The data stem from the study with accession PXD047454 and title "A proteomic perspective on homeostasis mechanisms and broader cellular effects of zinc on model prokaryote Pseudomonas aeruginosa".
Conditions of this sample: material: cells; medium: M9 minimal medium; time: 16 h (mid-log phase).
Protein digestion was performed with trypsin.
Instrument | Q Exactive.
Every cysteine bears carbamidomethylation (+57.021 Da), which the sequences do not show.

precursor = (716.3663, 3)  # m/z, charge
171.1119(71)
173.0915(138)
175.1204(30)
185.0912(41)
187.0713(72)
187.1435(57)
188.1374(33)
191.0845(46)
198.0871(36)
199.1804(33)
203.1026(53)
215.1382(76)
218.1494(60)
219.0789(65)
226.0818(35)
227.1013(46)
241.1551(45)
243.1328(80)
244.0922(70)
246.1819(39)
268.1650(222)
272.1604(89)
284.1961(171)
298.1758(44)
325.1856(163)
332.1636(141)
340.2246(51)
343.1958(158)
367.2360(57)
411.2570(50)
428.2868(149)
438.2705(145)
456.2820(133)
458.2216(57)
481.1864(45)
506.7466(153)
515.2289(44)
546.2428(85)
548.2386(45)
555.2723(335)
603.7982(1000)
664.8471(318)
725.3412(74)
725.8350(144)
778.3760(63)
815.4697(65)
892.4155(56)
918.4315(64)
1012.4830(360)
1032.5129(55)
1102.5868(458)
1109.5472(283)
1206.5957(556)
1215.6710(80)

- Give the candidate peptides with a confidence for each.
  {"ATLGLIEGGEPPPHMETQAAK": 0.99}

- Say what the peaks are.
  218.15 y2
778.38 y7
458.22 y8^2
1012.48 y9
506.75 y9^2
1109.55 y10
555.27 y10^2
1206.60 y11
603.80 y11^2
725.34 y14^2
173.09 b2
343.20 b4
456.28 b5
272.16 y3-NH3
268.17 b3-H2O
325.19 b4-H2O
438.27 b5-H2O
428.29 a5
171.11 internal LG
187.07 internal EG
187.14 internal TL-CO
215.14 internal TL
226.08 internal EGG-H2O
227.10 internal EP
243.13 internal IE
244.09 internal EGG
284.20 internal LGL

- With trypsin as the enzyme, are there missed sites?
  Missed cleavages: none.

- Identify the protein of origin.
  Outer membrane protein assembly factor BamD (bamD, P33641), residues 268 to 288.

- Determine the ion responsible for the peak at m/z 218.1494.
  The peak at m/z 218.1494 comes from y2, that is, the last 2 residues (AK), charge 1+.